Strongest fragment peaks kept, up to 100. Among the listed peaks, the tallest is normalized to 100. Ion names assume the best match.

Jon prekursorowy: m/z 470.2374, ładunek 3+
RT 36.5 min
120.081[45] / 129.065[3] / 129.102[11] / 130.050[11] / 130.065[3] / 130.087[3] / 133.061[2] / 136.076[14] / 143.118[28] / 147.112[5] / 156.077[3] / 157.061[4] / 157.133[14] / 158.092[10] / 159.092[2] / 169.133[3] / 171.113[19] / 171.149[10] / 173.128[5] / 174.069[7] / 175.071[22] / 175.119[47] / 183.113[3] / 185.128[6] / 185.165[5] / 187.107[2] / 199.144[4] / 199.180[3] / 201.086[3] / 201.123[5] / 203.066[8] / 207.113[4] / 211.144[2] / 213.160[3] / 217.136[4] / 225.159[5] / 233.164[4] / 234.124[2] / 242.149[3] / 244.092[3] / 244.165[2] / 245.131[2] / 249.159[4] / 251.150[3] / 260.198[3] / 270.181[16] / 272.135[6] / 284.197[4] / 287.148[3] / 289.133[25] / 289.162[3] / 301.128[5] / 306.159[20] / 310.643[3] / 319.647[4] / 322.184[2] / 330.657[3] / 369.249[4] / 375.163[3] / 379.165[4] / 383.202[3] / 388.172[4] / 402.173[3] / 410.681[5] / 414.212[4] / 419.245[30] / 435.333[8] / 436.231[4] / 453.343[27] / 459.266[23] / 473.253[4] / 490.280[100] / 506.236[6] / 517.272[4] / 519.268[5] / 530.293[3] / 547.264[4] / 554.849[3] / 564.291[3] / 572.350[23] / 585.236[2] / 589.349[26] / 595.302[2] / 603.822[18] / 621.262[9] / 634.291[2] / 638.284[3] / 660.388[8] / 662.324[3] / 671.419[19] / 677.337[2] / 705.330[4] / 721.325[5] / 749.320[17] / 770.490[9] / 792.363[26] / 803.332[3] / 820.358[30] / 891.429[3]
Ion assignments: 175.12 is y1 +R | 306.16 is y2 +M | 419.25 is y3 +I | 490.28 is y4 +A | 589.35 is y5 +V | 660.39 is y6 +A | 530.29 is y9^2+ +RDQ | 603.82 is y10^2+ +F | 203.07 is b2 +DS | 506.24 is b4 +FR | 621.26 is b5 +D | 749.32 is b6 +Q | 375.16 is b6^2+ | 820.36 is b7 +A | 410.68 is b7^2+ | 158.09 is y1-NH3 | 289.13 is y2-NH3 | 473.25 is y4-NH3 | 322.18 is y6-NH3^2+ | 803.33 is b7-NH3 | 402.17 is b7-NH3^2+ | 175.07 is a2 | 721.33 is a6 | 792.36 is a7 | 143.12 is int(AV-CO) | 157.13 is int(AI-CO) | 171.11 is int(AV) | 185.13 is int(AI) | 217.14 is int(IM-CO) | 242.15 is int(AVA) | 244.09 is int(DQ) | 245.13 is int(IM) | 272.14 is int(RD) | 284.20 is int(VAI) | 547.26 is int(FRDQ) | 120.08 is immonium F
Putative peptide: DSFRDQAVAIMR
Reliability: almost certain, 99%
Other candidates: none in contention
Modifications: none; Calculated mass: 1407.6929 Da; Error: -1.8 ppm; Explained intensity: 62%; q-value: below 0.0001; From protein: Dipeptidase 1 (Dpep1, P31428); Residues: 17-28; Cleavage: one end was not made by the enzyme

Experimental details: The origin of the sample is Mus musculus. Sample conditions: material: kidney mitochondrial membranes; genotype: wild type; health: healthy; time: age 4-5 weeks. Protein digestion was performed with trypsin. The measurements used Q Exactive HF as the mass spectrometer and HCD for fragmentation.